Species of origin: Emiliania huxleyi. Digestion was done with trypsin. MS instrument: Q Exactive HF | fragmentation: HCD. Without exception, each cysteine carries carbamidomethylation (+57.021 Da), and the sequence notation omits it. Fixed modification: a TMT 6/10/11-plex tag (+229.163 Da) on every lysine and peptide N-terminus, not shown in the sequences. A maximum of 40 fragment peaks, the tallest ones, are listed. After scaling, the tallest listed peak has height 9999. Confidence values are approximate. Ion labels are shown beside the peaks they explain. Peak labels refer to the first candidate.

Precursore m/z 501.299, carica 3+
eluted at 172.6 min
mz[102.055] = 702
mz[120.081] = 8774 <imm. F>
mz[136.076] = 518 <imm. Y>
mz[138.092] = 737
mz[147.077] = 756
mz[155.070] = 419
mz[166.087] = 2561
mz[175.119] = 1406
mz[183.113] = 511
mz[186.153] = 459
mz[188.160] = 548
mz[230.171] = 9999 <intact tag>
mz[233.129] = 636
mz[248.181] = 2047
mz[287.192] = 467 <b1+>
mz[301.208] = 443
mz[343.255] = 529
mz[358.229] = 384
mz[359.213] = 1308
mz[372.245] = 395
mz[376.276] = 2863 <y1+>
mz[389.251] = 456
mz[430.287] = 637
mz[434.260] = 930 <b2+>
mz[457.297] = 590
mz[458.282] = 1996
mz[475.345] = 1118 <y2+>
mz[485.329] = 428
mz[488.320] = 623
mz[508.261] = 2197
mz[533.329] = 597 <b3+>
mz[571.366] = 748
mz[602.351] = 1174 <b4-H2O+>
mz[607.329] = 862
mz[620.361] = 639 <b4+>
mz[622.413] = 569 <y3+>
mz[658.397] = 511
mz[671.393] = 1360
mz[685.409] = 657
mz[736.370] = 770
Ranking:
- GFVSPYFVK - high, 99%
Molecular formula: C69[13C]8H114N12[15N]2O16 | Matched intensity: 52% | Bonds covered: 7 of 8 | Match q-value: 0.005